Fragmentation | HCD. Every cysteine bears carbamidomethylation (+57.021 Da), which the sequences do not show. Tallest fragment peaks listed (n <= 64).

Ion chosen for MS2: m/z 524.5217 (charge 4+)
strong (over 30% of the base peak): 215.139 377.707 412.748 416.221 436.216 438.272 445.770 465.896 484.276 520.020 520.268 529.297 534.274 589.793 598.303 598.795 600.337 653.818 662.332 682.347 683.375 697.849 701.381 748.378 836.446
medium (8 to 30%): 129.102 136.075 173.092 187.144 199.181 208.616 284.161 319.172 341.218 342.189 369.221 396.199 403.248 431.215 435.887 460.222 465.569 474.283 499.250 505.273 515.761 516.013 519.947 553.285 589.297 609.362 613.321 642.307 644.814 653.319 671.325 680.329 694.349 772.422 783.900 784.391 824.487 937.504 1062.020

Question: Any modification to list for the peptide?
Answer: No reportable modification.

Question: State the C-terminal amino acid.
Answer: Arginine, symbol R.

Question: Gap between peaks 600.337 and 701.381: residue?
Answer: Observed difference: 101.044. Matching residue: threonine (T). Residue mass: 101.048.

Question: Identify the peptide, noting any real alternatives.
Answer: KESALATAQQYLHTHPSGR 99%

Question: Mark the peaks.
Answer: 319.172 = y3 | 208.616 = y4(2+) | 553.285 = y5 | 396.199 = y7(2+) | 534.274 = y9(2+) | 598.303 = y10(2+) | 662.332 = y11(2+) | 697.849 = y12(2+) | 465.569 = y12(3+) | 748.378 = y13(2+) | 499.250 = y13(3+) | 783.900 = y14(2+) | 613.321 = y17(3+) | 173.092 = b3(2+) | 529.297 = b5 | 600.337 = b6 | 701.381 = b7 | 772.422 = b8 | 589.297 = y10-H2O(2+) | 589.793 = y10-NH3(2+) | 653.319 = y11-H2O(2+) | 653.818 = y11-NH3(2+) | 683.375 = b7-H2O | 342.189 = b7-H2O(2+) | 377.707 = b8-H2O(2+) | 520.020 = precursor-H2O(4+) | 520.268 = precursor-NH3(4+) | 136.075 = imm(Y)